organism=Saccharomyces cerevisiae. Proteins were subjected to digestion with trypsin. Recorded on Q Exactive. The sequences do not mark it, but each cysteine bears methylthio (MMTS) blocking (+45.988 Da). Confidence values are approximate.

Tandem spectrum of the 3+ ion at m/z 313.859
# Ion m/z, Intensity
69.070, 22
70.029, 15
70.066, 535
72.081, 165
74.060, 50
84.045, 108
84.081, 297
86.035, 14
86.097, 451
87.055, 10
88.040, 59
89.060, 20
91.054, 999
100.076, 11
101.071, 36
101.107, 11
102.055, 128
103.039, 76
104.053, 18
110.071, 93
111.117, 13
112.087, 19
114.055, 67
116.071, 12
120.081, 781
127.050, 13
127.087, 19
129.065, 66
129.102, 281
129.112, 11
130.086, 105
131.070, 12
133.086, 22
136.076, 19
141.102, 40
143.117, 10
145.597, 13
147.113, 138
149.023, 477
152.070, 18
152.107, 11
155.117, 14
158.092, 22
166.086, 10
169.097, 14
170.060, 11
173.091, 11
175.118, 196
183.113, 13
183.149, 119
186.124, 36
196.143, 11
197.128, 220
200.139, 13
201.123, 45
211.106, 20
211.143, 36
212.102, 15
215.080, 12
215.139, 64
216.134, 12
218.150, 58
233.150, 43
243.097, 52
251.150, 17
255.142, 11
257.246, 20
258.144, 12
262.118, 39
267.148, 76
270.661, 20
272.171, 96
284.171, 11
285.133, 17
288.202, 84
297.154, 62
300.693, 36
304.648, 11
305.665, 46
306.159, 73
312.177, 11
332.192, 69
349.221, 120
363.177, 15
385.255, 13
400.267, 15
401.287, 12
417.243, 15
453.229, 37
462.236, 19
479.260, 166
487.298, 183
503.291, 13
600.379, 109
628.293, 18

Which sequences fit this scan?
EIPLSKPR
Confidence: confident, 99%

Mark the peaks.
- imm P, 70.066
- imm E-H2O, 84.045
- imm K-NH3, 84.081
- imm L/I, 86.097
- imm K, 101.107
- a1, 102.055
- imm R-NH3, 112.087
- imm R, 129.112
- y1-NH3, 158.092
- y1, 175.118
- a2, 215.139
- y6+++, 233.150
- y2-NH3, 255.142
- y2, 272.171
- y5++, 300.693
- y6++, 349.221
- y3, 400.267
- y4, 487.298
- y5, 600.379